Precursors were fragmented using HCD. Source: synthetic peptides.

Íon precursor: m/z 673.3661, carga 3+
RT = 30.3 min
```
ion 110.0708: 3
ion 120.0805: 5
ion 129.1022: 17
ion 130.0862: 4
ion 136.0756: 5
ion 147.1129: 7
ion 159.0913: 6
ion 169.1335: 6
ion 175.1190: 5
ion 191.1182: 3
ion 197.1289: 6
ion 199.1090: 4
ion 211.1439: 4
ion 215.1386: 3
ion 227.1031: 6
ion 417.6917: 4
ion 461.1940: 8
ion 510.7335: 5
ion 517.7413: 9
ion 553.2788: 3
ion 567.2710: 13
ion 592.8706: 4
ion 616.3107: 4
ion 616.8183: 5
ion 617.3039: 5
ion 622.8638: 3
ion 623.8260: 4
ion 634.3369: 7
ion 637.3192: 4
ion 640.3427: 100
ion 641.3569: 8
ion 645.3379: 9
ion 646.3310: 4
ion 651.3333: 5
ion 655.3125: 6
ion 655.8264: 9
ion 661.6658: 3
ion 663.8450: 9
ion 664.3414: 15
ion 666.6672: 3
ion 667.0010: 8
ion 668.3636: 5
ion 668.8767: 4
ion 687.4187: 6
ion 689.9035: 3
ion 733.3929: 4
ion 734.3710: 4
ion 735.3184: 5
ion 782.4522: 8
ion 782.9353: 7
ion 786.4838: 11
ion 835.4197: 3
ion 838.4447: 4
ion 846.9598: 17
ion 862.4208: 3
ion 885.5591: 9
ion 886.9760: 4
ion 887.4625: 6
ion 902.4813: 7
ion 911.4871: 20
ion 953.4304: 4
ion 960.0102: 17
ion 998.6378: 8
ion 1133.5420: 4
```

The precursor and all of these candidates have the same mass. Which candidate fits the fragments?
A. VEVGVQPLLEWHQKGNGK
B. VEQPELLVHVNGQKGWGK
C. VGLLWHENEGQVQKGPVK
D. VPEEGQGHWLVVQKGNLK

Answer: D

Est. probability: 99%
Labelled peaks:
640.34 y17+++
911.49 y16++
846.96 y15++
129.10 y1-H2O+
960.01 y17++
567.27 b10++
786.48 y7+
885.56 y8+
998.64 y9+
782.45 y14++
147.11 y1+
902.48 y16-H2O++
169.13 a2+
159.09 imm W
687.42 y6+
197.13 b2+
510.73 b9++
616.82 b11++
592.87 y10++
130.09 y1-NH3+
417.69 b8++
1133.54 b10+
838.44 y15-NH3++
110.07 imm H
689.90 y12++